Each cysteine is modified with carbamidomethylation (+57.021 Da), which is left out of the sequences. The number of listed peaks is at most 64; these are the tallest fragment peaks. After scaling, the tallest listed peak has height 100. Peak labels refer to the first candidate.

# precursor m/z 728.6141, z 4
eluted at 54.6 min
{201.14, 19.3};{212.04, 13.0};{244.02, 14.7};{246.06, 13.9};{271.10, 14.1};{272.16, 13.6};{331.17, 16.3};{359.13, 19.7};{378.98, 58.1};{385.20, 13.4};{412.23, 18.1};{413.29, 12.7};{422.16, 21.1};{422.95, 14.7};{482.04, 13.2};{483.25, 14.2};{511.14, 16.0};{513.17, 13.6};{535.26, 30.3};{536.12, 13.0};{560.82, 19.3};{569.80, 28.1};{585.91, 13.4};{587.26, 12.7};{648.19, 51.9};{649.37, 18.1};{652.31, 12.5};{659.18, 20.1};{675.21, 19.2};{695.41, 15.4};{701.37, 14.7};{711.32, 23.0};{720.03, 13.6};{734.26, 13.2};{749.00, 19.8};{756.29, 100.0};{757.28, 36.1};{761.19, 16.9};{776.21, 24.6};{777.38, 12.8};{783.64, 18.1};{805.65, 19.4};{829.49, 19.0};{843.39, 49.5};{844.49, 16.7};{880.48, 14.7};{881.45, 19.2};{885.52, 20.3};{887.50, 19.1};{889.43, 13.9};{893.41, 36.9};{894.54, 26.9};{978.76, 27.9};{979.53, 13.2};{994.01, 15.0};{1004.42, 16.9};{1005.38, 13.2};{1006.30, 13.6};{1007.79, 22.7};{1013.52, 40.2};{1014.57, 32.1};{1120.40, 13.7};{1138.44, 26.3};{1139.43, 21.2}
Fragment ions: 246.06 [y2]; 422.16 [y8(2+)]; 513.17 [b8(2+)]; 569.80 [b9(2+)]; 659.18 [y6]; 675.21 [b12(2+)]; 734.26 [b6-H2O]; 749.00 [b13(2+)]; 756.29 [y7]; 757.28 [y7 13C]; 843.39 [y8]; 844.49 [y8 13C]; 887.50 [y17(2+)]; 893.41 [b15(2+)]; 1013.52 [y10]; 1014.57 [y10 13C]; 1120.40 [b9-H2O]; 1138.44 [b9]; 1139.43 [b9 13C]
First choice: EKHDELWSLPGGFCEIGLSPAENVVK - 99%
Intensity explained: 39%
Backbone bonds with an ion: 10 of 25
From protein: Putative ADP-ribose pyrophosphatase YjhB (yjhB, C0SPC3)
Position in protein: 89-114
Organism: Bacillus subtilis
Precursor neutral mass: 2910.427 Da
Order not shown by the fragments: E1-S8, P10-G12, C14-E15, G17-L18, A21-V24, V25-K26

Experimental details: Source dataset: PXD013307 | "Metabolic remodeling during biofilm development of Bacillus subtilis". Sample from Bacillus subtilis subsp. subtilis NCIB 3610 = ATCC 6051 = DSM 10. Conditions of this sample: strain: NCIB 3610; material: pellicle biofilm cells; time: 28 h. Enzymatic digestion was performed using trypsin. For these spectra the fragmentation method was HCD. Fragment masses are of low resolution, good to about 0.5 m/z.